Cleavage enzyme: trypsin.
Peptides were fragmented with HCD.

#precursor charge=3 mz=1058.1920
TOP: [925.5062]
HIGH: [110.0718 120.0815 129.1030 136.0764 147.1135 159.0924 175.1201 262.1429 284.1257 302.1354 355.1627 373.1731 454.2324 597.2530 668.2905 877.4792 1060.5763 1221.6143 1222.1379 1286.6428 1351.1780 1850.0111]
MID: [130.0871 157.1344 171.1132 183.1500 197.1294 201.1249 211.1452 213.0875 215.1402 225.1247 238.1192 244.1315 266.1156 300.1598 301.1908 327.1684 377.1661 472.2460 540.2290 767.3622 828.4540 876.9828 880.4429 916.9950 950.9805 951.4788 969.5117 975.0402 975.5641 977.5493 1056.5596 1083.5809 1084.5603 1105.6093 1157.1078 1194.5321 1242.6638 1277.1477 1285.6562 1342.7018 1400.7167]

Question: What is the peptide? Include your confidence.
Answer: ETAAVMQEFTQSGGVRPFGVSLLVAGYDDK [secure]

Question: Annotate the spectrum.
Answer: 147.1135 y1+, 262.1429 y2+, 377.1661 y3+, 540.2290 y4+, 597.2530 y5+, 668.2905 y6+, 767.3622 y7+, 880.4429 y8+, 1850.0111 y18+, 925.5062 y18++, 1083.5809 y21++, 1157.1078 y22++, 1221.6143 y23++, 1285.6562 y24++, 1351.1780 y25++, 1400.7167 y26++, 302.1354 b3+, 373.1731 b4+, 472.2460 b5+, 129.1030 y1-H2O+, 130.0871 y1-NH3+, 244.1315 y2-H2O+, 916.9950 y18-NH3++, 1277.1477 y24-NH3++, 213.0875 b2-H2O+, 284.1257 b3-H2O+, 355.1627 b4-H2O+, 454.2324 b5-H2O+, 171.1132 AV internal, 201.1249 SL internal, 120.0815 Imm-F, 136.0764 Imm-Y